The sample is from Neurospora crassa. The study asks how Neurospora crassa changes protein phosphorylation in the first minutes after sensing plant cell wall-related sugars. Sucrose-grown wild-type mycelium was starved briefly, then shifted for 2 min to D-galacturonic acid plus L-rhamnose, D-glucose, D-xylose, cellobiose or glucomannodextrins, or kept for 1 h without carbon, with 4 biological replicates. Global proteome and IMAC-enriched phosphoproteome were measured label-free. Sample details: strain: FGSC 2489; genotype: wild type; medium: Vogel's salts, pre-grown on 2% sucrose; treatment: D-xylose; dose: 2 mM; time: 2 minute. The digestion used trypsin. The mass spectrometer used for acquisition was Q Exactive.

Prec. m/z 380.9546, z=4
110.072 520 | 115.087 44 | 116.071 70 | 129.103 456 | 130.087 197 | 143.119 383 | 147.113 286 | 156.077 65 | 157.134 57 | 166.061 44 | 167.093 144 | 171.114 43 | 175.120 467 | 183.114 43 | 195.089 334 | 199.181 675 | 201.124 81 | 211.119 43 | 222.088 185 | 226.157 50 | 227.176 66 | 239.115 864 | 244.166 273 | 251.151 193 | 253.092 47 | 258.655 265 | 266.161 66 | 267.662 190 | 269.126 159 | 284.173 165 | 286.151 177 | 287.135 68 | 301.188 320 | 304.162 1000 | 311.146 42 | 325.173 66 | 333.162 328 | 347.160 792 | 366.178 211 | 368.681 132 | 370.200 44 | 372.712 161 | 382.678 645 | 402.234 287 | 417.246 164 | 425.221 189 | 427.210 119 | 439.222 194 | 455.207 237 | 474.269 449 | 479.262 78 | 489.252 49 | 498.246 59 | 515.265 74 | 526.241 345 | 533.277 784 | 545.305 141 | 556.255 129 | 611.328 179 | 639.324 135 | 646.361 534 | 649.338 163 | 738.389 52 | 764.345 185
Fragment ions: 175.120 = y1+ +R, 304.162 = y2+ +E, 417.246 = y3+ +I, 474.269 = y4+ +G, 545.305 = y5+ +A, 239.115 = b2+ +TH, 556.255 = b5+ +PYG, 347.160 = b6++ +H, 764.345 = b7+ +A, 382.678 = b7++, 439.222 = b8++ +I, 286.151 = y2-H2O+, 287.135 = y2-NH3+, 515.265 = b10-H2O++, 211.119 = a2+, 455.207 = int HPYG, 526.241 = int PYGHA, 639.324 = int PYGHAI, 110.072 = imm(H)
Proposed sequence: THPYGHAIVAGIER
Estimated confidence: 99%
Other contenders: -
Error: -0.2 ppm
Intensity explained: 44%
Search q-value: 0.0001
Source protein: 60S ribosomal protein L27 (NCU01827, Q1K580)
Location: 34-47
Species: Neurospora crassa
Measured neutral mass: 1519.789 Da